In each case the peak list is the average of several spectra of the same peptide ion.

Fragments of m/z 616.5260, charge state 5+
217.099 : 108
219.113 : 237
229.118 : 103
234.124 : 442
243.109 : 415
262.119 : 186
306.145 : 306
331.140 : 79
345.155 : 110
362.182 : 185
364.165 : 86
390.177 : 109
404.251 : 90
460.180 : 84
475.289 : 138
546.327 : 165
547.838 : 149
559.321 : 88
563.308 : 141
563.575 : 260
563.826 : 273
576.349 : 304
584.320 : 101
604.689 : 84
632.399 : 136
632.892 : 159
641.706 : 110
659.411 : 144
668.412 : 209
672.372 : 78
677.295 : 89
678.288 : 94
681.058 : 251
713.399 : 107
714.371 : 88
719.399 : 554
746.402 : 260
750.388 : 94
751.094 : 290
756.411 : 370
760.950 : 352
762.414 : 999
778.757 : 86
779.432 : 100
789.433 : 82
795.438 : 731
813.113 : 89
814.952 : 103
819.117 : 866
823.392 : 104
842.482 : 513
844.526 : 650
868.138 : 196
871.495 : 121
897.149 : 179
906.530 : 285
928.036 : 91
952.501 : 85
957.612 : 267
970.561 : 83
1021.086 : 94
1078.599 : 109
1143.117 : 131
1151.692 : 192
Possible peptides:
1) GANFSFAVEDTQKYGQAIGHIGKLAAGSLK 99%
Calculated mass: 3077.5934 Da; Share of listed intensity explained: 73%; Protein: Alanine--tRNA ligase (alaS, P00957); Protein positions: 514-543; Protein's organism: Escherichia coli
Peak labels: internal FA = 219.113, internal VE = 229.118, internal NF-CO = 234.124, b3 = 243.109, internal NF = 262.119, internal SFA = 306.145, a4 = 362.182, b4 = 390.177, y4 = 404.251, b5-NH3 = 460.180, y5 = 475.289, y6 = 546.327, y11++ = 547.838, y12++ = 576.349, y18+++ = 604.689, y13++ = 632.892, y7 = 659.411, y14++ = 668.412, b7-NH3 = 678.288, y20+++ = 681.058, y21+++ = 719.399, y16++ = 760.950, y22+++ = 762.414, y23+++ = 795.438, y24+++ = 819.117, y17++ = 842.482, y9 = 844.526, y25+++ = 868.138, y26+++ = 897.149, y18++ = 906.530, y10 = 957.612, y19++ = 970.561, y20++ = 1021.086, y21++ = 1078.599, y22++ = 1143.117, y12 = 1151.692

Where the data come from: This sample is of Escherichia coli origin. Precursors were fragmented using HCD.